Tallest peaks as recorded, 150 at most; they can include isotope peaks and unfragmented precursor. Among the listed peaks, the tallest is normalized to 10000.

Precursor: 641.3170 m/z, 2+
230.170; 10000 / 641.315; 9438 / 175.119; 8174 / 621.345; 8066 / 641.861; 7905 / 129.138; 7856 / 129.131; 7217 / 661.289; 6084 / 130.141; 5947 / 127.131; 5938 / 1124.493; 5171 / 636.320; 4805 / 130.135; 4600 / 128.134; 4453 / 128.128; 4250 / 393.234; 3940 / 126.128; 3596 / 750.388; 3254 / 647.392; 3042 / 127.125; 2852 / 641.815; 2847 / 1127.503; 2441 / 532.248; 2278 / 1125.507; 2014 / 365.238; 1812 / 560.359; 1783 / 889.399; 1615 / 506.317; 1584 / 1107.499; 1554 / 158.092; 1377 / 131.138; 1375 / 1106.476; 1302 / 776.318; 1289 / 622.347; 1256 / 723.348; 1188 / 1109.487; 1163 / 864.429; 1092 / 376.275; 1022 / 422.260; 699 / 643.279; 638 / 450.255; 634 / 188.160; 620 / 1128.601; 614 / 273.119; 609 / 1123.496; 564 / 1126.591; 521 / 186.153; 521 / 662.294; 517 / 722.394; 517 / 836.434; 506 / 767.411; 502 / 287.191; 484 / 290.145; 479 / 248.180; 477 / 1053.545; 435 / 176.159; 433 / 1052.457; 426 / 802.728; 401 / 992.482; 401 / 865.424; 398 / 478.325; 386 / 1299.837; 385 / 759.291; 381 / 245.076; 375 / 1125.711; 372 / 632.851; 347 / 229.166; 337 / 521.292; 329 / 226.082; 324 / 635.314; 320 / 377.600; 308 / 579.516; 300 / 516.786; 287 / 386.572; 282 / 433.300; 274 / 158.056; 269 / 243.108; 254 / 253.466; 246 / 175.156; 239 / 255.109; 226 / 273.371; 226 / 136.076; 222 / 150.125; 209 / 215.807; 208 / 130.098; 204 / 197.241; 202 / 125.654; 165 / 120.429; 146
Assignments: reporter ion 126.128; reporter ion 127.125; reporter ion 127.131; reporter ion 128.128; reporter ion 128.134; reporter ion 129.131; reporter ion 129.138; reporter ion 130.135; reporter ion 130.141; reporter ion 131.138; imm(Y) 136.076; y(1)-17 158.092; y(1) 175.119; whole tag 230.170; int NQ 243.108; int DE 245.076; y(2)-17 273.119; y(2) 290.145; a(1) 365.238; b(1) 393.234; a(2) 478.325; b(2) 506.317; y(4) 532.248; b(3) 621.345; b(3) iso1 622.347; precursor(2+) 641.315; precursor(2+) iso1 641.815; y(5)-18 643.279; y(5) 661.289; y(5) iso1 662.294; a(4) 722.394; b(4) 750.388; y(6)-17 759.291; y(6) 776.318; a(5) 836.434; b(5) 864.429; y(7) 889.399; b(6) 992.482
Match: [TMT6plex]-YIDENQDR [0.99]
Chemical formula: C51[13C]4H85N14[15N]O20 | Precursor mass error: -0.4 ppm | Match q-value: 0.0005 | Source protein: Cytosolic non-specific dipeptidase (CNDP2, Q96KP4) | Protein positions: 10-17 | Taxon: Homo sapiens | Measured neutral mass: 1280.619 Da | Residues the ladder does not order: none

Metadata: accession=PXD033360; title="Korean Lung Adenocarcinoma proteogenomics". The sample was prepared from Homo sapiens. Recorded for this sample: material: lung tissue; clinical group: never-smoker lung adenocarcinoma without EGFR or ALK alteration; extract: tryptic peptides, high-pH reversed-phase fraction, global proteome; fraction: 12. Cleaved with trypsin. Setup: Q Exactive, HCD.